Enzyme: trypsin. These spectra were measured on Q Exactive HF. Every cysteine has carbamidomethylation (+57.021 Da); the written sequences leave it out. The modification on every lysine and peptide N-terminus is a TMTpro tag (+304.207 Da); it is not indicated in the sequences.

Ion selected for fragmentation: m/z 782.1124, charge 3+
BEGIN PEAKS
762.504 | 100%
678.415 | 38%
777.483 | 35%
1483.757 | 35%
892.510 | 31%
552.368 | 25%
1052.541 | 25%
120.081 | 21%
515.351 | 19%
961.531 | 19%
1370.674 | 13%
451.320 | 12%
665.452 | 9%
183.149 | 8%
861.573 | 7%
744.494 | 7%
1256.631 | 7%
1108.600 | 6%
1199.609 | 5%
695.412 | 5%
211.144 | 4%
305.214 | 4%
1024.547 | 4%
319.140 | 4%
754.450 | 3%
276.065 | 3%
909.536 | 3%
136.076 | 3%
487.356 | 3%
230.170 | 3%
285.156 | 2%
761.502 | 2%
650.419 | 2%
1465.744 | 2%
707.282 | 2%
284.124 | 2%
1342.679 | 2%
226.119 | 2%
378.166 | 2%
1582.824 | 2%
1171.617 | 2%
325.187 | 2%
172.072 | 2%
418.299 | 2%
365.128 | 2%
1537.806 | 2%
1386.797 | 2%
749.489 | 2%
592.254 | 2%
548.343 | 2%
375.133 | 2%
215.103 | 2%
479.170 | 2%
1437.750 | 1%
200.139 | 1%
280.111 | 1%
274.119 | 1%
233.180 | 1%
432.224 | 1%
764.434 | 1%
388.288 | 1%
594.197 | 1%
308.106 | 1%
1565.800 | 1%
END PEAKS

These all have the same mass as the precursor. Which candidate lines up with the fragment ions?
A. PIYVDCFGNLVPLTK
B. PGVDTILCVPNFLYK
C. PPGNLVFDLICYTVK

The answer is PIYVDCFGNLVPLTK, option A. Matching the b and y ions to the spectrum gives 15 for A, 1 for B and 1 for C.

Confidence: confident, 99%
Identified fragments:
y1	451.320
y2	552.368
y3	665.452
y4	762.504
y5	861.573
b2	515.351
b3	678.415
b4	777.483
b5	892.510
b6	1052.541
b7	1199.609
b8	1256.631
b9	1370.674
b10	1483.757
b11	1582.824
y4-H2O	744.494
b10-H2O	1465.744
b11-NH3	1565.800
a2	487.356
a3	650.419
a4	749.489
a6	1024.547
a7	1171.617
a9	1342.679
internal GN	172.072
internal PL-CO	183.149
internal PL	211.144
internal VD	215.103
internal DC	276.065
internal CF-CO	280.111
internal GNL	285.156
internal CF	308.106
internal FGN	319.140
internal CFG	365.128
internal VDC	375.133
internal YVD	378.166
internal FGNL	432.224
internal CFGN	479.170
imm. F	120.081
imm. Y	136.076
cleaved tag	305.214